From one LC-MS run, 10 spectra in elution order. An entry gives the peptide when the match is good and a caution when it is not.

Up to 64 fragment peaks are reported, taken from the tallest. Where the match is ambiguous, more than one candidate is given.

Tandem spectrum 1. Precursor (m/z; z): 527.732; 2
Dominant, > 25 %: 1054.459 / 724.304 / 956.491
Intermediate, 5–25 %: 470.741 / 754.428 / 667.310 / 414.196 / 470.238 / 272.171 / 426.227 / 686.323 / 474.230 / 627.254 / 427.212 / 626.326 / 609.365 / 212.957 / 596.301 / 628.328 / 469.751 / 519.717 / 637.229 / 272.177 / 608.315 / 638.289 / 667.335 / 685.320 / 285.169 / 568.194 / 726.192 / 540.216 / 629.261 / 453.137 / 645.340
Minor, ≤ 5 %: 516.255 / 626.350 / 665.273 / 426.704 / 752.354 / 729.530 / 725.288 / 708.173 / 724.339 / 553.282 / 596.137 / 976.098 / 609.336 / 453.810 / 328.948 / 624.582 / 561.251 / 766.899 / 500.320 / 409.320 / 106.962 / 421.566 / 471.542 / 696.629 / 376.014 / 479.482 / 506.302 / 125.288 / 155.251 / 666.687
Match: DSKPSST(ph)PR (70%) or DSKPSS(ph)TPR (25%) or DSKPS(ph)STPR (5%)
The doubt is over which residue is modified.
Protein's organism: Homo sapiens
Observed mass: 1053.449 Da
Fragment matches (best match):
- parent, 1054.459
- y6, 724.304
- y7-H3PO4, 754.428
- y2, 272.171
- y5, 627.254
- y6-H3PO4, 626.326
- b7-H3PO4, 685.320
- y4, 540.216
- PSST(ph) internal, 453.137
- y7 2+, 426.704

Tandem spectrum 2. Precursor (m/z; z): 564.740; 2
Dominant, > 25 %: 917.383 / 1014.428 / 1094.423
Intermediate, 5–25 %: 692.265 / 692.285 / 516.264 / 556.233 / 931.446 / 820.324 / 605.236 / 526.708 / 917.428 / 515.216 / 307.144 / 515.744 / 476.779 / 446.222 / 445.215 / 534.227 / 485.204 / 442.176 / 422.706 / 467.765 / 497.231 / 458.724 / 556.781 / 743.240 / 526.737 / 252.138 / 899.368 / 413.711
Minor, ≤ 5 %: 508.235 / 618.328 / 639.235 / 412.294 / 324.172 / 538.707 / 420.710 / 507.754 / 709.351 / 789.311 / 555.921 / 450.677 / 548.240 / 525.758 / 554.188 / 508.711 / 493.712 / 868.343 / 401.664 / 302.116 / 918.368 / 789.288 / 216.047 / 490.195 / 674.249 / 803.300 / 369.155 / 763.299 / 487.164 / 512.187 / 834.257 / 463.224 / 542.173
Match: NPPGASTY(ph)NK (99%)
Intensity explained: 43%
Protein's organism: Homo sapiens
Observed mass: 1127.465 Da
Fragment matches:
- y8, 917.383
- y9, 1014.428
- y5, 692.265
- parent-NH3 2+, 556.233
- y7, 820.324
- y4, 605.236
- parent-H3PO4 2+, 515.744
- y8-H2O, 899.368
- y8-NH3 2+, 450.677
- y7-H2O 2+, 401.664
- y5-H2O, 674.249
- y7-NH3, 803.300
- y6, 763.299
- y3-NH3, 487.164

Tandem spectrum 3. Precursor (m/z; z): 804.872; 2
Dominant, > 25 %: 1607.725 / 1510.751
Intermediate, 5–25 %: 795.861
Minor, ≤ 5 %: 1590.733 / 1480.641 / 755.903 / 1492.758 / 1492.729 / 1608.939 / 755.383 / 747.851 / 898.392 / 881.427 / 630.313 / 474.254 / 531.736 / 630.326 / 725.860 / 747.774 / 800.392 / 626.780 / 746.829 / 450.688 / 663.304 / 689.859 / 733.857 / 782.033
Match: DGLAPEKTS(ph)PDRDK (50%) or DGLAPEKT(ph)SPDRDK (5%)
The doubt is over which residue is modified.
Observed mass: 1607.729 Da
Fragment matches (best match):
- parent-H2O 2+, 795.861
- b9-H3PO4, 881.427
- y5, 630.326
- y7-H3PO4, 800.392
- y10 2+, 626.780

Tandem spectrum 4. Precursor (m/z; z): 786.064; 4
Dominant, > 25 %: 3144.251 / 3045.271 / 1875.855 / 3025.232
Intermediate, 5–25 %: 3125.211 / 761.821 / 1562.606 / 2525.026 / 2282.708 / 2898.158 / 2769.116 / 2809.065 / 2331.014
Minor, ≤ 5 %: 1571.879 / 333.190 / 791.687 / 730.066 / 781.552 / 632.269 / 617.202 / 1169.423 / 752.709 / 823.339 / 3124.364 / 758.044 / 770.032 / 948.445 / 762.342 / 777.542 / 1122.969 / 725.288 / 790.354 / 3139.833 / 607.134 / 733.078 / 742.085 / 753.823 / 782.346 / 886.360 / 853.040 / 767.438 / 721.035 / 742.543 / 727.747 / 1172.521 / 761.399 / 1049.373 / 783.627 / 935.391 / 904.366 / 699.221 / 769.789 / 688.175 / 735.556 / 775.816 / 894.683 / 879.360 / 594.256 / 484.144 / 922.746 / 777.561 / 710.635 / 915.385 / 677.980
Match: NEEDEGHSNSS(ph)PRHSEAAT(ph)AQREEWK (40%) or NEEDEGHSNSS(ph)PRHS(ph)EAATAQREEWK (10%) or NEEDEGHS(ph)NSSPRHSEAAT(ph)AQREEWK (10%) or NEEDEGHSNS(ph)SPRHSEAAT(ph)AQREEWK (5%)
The doubt is over which residue is modified.
Observed mass: 3140.227 Da
Fragment matches (best match):
- y15, 1875.855
- y21, 2525.026
- y24, 2898.158
- y23, 2769.116
- b24, 2809.065
- y2, 333.190
- parent-H2O 4+, 781.552
- b5, 617.202
- y20 3+, 823.339
- y17 3+, 710.635

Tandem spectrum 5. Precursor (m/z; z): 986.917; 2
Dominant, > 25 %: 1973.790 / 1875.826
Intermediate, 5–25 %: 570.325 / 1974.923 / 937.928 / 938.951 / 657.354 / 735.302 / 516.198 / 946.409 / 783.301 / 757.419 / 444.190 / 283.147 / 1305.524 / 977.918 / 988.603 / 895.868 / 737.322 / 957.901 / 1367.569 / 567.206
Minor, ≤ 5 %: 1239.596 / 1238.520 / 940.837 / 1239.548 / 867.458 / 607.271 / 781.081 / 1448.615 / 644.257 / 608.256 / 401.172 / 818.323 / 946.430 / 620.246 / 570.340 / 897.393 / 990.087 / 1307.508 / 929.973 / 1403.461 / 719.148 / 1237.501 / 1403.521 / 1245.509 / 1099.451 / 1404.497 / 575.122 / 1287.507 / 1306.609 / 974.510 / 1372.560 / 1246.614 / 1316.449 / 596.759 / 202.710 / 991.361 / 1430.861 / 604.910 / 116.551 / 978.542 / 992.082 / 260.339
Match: AQENYEGSEEVS(ph)PPQTK (85%)
Intensity explained: 19%
Protein's organism: Homo sapiens
Observed mass: 1971.819 Da
Fragment matches:
- y5, 570.325
- parent-H3PO4 2+, 937.928
- b6, 735.302
- b12-H3PO4, 1305.524
- parent-H2O 2+, 977.918
- y6, 737.322
- y12, 1367.569
- y11, 1238.520
- y8-H3PO4, 867.458
- b12, 1403.521
- b9-NH3, 991.361

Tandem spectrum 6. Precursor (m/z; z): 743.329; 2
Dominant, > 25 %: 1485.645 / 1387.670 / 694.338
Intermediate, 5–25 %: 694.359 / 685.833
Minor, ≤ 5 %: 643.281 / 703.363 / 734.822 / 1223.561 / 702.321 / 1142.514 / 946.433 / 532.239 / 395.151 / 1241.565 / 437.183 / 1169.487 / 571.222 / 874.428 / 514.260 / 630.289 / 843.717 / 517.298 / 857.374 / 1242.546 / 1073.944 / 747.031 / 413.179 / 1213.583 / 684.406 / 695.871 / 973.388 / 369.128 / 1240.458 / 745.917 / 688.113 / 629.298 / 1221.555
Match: RELDDDVTES(ph)VK (80%) or RELDDDVT(ph)ESVK (15%)
The doubt is over which residue is modified.
Protein's organism: Homo sapiens
Observed mass: 1484.643 Da
Fragment matches (best match):
- parent, 1485.645
- parent-H3PO4 2+, 694.338
- y5, 643.281
- parent-NH3 2+, 734.822
- b10-H3PO4, 1142.514
- b11-H3PO4, 1241.565
- y8-H3PO4, 874.428
- b4, 514.260
- y7, 857.374
- y3, 413.179
- b10, 1240.458
- b5, 629.298

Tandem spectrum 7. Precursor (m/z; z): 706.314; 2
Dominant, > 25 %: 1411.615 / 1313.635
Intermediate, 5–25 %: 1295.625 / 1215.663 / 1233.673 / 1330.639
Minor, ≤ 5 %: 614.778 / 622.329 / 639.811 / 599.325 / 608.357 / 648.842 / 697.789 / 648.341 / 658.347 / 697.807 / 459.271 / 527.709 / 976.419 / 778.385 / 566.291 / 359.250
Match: LRS(ph)VSS(ph)YGNIR (45%) or LRS(ph)VS(ph)SYGNIR (40%)
The doubt is over which residue is modified.
Protein's organism: Homo sapiens
Observed mass: 1410.613 Da
Fragment matches (best match):
- parent, 1411.615
- y5, 622.329
- parent-NH3 2+, 697.789
- y4, 459.271
- y7-H3PO4, 778.385

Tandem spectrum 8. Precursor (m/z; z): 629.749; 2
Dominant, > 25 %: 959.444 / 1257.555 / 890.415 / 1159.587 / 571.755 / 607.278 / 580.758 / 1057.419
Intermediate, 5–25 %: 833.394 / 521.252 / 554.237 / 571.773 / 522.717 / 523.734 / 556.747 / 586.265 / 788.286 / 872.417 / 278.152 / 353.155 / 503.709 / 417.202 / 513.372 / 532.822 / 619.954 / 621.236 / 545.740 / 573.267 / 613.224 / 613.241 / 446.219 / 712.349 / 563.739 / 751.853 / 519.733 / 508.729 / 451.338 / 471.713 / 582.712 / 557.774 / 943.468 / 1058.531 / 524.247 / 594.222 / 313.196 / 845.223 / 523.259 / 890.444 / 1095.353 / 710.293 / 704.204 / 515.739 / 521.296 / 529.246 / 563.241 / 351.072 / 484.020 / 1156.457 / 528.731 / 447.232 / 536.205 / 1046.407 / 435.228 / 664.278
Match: NSS(ph)GPQSGWMK (95%) or NS(ph)SGPQSGWMK (5%)
The doubt is over which residue is modified.
Intensity explained: 33%
Protein's organism: Homo sapiens
Observed mass: 1257.483 Da
Fragment matches (best match):
- y9-H3PO4, 959.444
- y8, 890.415
- parent-H3PO4 2+, 580.758
- y9, 1057.419
- y7, 833.394
- y4, 521.252
- y10-H3PO4 2+, 523.734
- y2, 278.152
- y7 2+, 417.202
- parent-NH3 2+, 621.236
- y3-H2O, 446.219
- b10-NH3, 1095.353
- b3-H2O, 351.072

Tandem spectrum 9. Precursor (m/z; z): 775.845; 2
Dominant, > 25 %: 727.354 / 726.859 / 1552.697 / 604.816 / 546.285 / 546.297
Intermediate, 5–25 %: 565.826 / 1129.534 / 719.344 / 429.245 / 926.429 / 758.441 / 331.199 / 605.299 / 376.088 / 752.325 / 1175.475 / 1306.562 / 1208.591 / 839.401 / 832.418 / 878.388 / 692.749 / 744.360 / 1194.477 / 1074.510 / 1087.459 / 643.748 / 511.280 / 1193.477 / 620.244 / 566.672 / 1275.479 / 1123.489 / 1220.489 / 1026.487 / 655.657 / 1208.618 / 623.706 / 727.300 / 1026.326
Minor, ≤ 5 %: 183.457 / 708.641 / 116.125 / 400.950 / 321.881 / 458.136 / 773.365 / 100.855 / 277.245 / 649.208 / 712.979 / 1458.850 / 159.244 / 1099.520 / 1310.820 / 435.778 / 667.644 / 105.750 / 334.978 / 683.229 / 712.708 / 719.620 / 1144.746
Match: LMLS(ph)TSEYSQSPK (70%) or LMLSTS(ph)EYSQSPK (15%) or LMLSTSEY(ph)SQSPK (10%)
The doubt is over which residue is modified.
Protein's organism: Homo sapiens
Observed mass: 1549.675 Da
Fragment matches (best match):
- parent-H3PO4 2+, 726.859
- y5, 546.285
- y3, 331.199
- y10-H2O, 1175.475
- y11, 1306.562
- y11-H3PO4, 1208.591
- b7-H3PO4, 744.360
- y10 M+1, 1194.477
- y10, 1193.477
- b10, 1220.489
- y9, 1026.487

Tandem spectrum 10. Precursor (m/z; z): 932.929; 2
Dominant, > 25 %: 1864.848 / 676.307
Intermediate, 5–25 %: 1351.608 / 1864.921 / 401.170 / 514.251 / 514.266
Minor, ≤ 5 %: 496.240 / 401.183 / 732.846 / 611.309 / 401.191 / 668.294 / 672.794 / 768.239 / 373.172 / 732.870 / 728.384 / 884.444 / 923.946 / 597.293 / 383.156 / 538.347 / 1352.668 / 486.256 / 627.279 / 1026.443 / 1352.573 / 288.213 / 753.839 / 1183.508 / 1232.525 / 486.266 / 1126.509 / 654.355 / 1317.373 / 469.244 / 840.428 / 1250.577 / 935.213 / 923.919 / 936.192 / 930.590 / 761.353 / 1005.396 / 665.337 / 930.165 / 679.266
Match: GDDLLPAGTEDY(ph)IHIR (85%) or GDDLLPAGT(ph)EDYIHIR (5%)
The doubt is over which residue is modified.
Intensity explained: 67%
Observed mass: 1863.843 Da
Fragment matches (best match):
- parent, 1864.848
- y11 2+, 676.307
- y11, 1351.608
- b4, 401.170
- b5, 514.251
- b5-H2O, 496.240
- y12 2+, 732.846
- b6, 611.309
- a4, 373.172
- b4-H2O, 383.156
- y4, 538.347
- a5, 486.256
- y9, 1183.508
- y8, 1126.509
- parent-H2O 2+, 923.919

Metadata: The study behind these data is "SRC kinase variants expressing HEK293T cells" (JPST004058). The sample originates from Homo sapiens. Lysate digested with EasyPep Mini kit; phosphopeptides enriched with High-Select TiO2 kit; LC-MS/MS. Experimental condition: strain: HEK293T; material: cell lysate; extract: TiO2 phosphopeptide enrichment. Protein digestion was performed with trypsin.